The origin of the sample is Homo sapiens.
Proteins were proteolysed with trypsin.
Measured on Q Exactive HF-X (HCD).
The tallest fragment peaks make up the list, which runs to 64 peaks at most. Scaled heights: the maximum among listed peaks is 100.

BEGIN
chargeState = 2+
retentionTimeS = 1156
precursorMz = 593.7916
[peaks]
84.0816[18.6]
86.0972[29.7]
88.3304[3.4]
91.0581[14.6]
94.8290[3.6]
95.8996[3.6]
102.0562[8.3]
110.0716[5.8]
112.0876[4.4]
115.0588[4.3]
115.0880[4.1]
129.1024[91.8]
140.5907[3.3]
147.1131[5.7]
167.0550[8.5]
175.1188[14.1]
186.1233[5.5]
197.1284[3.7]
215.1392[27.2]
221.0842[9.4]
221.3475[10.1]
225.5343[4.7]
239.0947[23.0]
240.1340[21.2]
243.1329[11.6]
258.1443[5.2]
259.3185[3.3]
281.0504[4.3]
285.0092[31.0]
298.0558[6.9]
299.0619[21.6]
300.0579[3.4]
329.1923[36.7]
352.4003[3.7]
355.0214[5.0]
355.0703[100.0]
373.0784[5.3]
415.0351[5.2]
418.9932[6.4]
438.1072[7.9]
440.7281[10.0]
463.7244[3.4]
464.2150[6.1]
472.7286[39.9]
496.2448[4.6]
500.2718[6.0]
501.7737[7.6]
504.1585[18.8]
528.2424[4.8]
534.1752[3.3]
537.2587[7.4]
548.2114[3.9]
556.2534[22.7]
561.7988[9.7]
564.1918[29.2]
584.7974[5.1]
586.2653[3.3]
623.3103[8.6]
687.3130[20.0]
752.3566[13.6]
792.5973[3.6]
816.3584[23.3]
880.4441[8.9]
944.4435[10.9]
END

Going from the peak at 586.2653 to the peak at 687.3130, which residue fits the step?
Delta = 101.0477; match: threonine (T) (residue mass 101.0477).

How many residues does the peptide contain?
A total of 9 residues.

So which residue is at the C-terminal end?
Arginine (R).

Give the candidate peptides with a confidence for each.
* LEKETTM(ox)YR, 99%

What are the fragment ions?
y1 +R = 175.1188, y4 +TM(ox)Y = 586.2653, y5 +T = 687.3130, y6 +E = 816.3584, y7 +K = 944.4435, y7++ = 472.7286, b2 +LE = 243.1329, b4 +KE = 500.2718, y5-CH4SO = 623.3103, y6-CH4SO = 752.3566, y7-CH4SO++ = 440.7281, y7-H2O++ = 463.7244, y7-NH3++ = 464.2150, y8-H2O++ = 528.2424, a2 = 215.1392, imm(K-NH3) = 84.0816, imm(L/I) = 86.0972, imm(E) = 102.0562, imm(R-NH3) = 112.0876

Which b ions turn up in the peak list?
b2 and b4.

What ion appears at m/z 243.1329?
The peak at m/z 243.1329 is b2: the first 2 residues (LE), charge 1+.